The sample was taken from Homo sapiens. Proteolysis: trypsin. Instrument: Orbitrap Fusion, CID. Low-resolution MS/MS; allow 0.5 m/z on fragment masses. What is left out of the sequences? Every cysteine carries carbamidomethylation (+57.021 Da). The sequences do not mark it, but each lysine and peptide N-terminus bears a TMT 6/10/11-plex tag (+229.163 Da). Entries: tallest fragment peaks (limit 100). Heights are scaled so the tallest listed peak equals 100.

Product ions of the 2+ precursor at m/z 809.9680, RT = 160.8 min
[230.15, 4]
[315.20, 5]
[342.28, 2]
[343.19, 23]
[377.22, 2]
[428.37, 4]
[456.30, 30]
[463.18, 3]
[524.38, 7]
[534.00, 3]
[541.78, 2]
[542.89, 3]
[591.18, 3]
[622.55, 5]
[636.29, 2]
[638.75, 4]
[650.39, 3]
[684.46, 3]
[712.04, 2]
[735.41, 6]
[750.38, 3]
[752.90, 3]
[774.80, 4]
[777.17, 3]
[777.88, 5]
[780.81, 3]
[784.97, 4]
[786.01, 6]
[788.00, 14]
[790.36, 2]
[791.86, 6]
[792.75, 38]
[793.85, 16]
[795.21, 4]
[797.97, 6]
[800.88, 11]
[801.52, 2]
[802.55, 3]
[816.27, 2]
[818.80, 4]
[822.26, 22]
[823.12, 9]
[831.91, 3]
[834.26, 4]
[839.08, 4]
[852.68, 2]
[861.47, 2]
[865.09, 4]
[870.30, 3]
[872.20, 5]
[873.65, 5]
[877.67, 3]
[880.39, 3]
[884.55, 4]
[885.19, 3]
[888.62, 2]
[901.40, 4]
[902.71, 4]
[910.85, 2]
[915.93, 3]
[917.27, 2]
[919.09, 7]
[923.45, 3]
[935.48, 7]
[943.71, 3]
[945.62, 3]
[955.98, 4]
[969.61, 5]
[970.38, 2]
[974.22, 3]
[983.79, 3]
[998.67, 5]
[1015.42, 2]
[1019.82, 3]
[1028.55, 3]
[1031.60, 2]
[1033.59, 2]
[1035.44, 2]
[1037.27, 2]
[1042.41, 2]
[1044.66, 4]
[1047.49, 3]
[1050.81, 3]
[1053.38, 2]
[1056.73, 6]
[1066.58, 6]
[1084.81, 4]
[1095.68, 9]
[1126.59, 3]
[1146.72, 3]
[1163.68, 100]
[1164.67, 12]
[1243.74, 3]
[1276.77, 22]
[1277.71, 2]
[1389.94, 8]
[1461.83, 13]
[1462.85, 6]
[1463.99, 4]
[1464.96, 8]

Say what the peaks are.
[(343.19, "b1"), (428.37, "a2"), (456.30, "b2"), (636.29, "y6"), (684.46, "b4"), (735.41, "y7"), (800.88, "parent-H2O²⁺"), (884.55, "b6"), (935.48, "y9"), (983.79, "b7"), (1084.81, "b8"), (1163.68, "y11"), (1164.67, "y11 iso1"), (1276.77, "y12"), (1277.71, "y12 iso1")]

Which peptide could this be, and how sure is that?
LLPMTVVTMASAR
How sure: 0.99
Also possible: n/a

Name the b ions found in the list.
b1, b2, b4, b6, b7 and b8.

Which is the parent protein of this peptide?
Target of rapamycin complex 2 subunit MAPKAP1 (MAPKAP1, Q9BPZ7), residues 190 to 202.

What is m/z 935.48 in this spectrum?
The identity of the m/z 935.48 peak is y9: the last 9 residues (TVVTMASAR), charge 1+.

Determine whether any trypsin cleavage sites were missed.
Missed cleavages: none.